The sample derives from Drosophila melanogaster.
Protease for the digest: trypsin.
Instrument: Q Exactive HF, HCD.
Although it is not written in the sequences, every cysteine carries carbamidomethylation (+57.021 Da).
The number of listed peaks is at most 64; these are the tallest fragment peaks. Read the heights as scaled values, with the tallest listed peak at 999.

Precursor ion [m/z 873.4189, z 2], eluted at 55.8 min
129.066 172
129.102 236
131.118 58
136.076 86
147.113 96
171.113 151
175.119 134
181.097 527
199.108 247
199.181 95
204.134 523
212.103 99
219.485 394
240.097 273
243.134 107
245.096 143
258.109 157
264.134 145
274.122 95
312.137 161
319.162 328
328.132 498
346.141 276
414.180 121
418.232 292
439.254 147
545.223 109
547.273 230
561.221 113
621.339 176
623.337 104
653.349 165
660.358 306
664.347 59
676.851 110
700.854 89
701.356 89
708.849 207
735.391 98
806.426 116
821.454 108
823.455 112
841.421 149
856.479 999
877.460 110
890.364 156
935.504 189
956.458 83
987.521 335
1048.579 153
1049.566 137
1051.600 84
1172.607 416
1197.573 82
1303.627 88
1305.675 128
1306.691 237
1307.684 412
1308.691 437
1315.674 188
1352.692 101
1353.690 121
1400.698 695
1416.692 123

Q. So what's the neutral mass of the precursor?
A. Using (m/z − 1.00728) × 2, the mass is 1744.823 Da.

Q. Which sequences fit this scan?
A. {"PTM(ox)PMGQMPVLEVDGK": "98%"}

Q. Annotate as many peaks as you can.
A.
856.48 → y8
1400.70 → y13
181.10 → b2-H2O
204.13 → y2
328.13 → b3-H2O
1172.61 → y11
987.52 → y9
319.16 → y3
660.36 → y6
418.23 → y4
346.14 → b3
199.11 → b2
129.10 → y1-H2O
547.27 → y5
653.35 → internal PVLEVD
890.36 → b8
171.11 → a2
841.42 → p-CH4SO^2
439.25 → internal PVLE
245.10 → internal M(ox)P
414.18 → internal PMGQ
545.22 → internal PMGQM
243.13 → internal LE
147.11 → y1
700.85 → y13^2
701.36 → y13^2 13C
1303.63 → y12

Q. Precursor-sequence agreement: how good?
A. The calculated m/z is 873.4172, so the error is +2.0 ppm.

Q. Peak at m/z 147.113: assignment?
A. You are looking at y1 at m/z 147.113, which corresponds to the last residue (K), charge 1+.

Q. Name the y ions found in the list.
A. y1, y2, y3, y4, y5, y6, y8, y9, y11, y12 and y13.

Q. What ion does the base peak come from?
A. For m/z 856.479, the assignment is y8: the last 8 residues (PVLEVDGK), charge 1+.